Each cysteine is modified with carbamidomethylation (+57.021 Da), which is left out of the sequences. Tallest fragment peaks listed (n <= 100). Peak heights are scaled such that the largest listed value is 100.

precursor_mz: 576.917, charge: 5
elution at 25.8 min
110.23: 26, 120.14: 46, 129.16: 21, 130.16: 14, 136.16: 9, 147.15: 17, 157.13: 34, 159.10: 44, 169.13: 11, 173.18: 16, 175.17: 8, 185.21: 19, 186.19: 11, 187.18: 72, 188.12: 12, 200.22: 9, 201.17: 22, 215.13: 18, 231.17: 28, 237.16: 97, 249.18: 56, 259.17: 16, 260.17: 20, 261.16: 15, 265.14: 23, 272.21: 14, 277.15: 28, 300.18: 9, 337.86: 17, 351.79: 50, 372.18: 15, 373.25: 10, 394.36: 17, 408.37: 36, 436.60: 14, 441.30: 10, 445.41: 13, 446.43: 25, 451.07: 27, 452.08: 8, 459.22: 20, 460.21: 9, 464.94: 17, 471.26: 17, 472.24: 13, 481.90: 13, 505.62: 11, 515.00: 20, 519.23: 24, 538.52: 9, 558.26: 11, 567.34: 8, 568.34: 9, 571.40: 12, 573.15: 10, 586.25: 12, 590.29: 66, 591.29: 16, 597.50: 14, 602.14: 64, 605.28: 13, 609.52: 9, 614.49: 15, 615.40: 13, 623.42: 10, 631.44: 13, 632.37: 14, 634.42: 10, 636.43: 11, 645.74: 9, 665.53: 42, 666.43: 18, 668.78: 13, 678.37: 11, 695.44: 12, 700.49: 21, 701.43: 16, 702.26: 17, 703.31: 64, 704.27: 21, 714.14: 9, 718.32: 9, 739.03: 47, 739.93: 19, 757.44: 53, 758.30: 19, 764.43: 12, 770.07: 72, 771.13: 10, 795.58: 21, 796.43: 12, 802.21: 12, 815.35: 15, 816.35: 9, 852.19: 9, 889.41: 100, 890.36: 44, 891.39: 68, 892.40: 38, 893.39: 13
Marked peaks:
mz,ion
147.15,y1
260.17,y2
187.18,y3²⁺
567.34,y5
695.44,y6
891.39,y8
665.53,y12²⁺
739.03,y13²⁺
795.58,y14²⁺
852.19,y15²⁺
770.07,y21³⁺
277.15,b2
703.31,b13²⁺
249.18,a2
110.23,H immonium
120.14,F immonium
892.40,y8 M+1
Sequence: EFLSPPANHGQLLFTSLHPVQGHILK
Posterior probability: 0.99
Modifications: none
Molecular formula: C134H206N36O35
Calculated mass: 2879.5446 Da
Bond coverage: 12 of 25
Residues whose order the peaks leave open: E1-F2, L3-P5, P6-Q11, T15-H18, P19-V20, G22-H23

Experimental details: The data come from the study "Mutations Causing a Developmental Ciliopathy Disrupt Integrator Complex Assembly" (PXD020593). Organisms in this study: Drosophila melanogaster and Homo sapiens. Proteolytic enzyme: trypsin. Instrument: Orbitrap Fusion. Expect fragment mass errors of up to 0.5 m/z.